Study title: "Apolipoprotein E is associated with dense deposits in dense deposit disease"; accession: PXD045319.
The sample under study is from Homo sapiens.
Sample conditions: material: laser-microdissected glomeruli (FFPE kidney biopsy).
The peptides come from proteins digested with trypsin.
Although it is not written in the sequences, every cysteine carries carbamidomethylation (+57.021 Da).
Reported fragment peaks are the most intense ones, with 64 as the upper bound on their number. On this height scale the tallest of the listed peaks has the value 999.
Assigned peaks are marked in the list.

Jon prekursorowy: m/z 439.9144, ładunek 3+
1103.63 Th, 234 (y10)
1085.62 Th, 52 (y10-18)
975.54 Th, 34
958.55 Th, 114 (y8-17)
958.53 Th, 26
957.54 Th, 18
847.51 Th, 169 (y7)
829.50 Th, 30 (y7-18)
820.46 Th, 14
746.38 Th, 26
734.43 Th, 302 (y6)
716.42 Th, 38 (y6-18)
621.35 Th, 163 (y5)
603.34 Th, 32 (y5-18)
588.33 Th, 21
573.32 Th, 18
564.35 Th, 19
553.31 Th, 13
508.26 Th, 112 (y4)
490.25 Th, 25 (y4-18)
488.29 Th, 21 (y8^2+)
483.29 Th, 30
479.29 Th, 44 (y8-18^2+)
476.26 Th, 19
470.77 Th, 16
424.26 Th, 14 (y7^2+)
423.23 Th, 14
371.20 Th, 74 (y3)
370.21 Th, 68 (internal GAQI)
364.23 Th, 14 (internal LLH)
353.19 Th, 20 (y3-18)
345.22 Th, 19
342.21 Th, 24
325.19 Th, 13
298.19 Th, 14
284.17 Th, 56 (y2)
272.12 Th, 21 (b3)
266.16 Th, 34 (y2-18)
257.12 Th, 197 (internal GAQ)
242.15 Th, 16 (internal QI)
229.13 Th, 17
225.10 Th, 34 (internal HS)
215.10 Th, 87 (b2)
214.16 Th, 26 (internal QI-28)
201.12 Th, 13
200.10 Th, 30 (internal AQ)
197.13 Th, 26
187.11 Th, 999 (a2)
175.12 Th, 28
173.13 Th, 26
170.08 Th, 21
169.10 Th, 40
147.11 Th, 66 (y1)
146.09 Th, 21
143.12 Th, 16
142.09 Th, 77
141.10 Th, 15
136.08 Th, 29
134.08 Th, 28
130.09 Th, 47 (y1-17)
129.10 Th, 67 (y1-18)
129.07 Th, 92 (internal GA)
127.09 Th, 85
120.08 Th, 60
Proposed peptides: {"DVGAQILLHSHK": "99%"}
Mods: none
Chemical formula: C58H96N18O17
Monoisotopic mass: 1316.7201 Da
Precursor error: +1.0 ppm
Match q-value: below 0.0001
Protein: Cytosolic non-specific dipeptidase (CNDP2, Q96KP4)
Residues: 290-301
Taxon: Homo sapiens
Observed mass: 1316.721 Da
Stretches of unproven order: D1-V2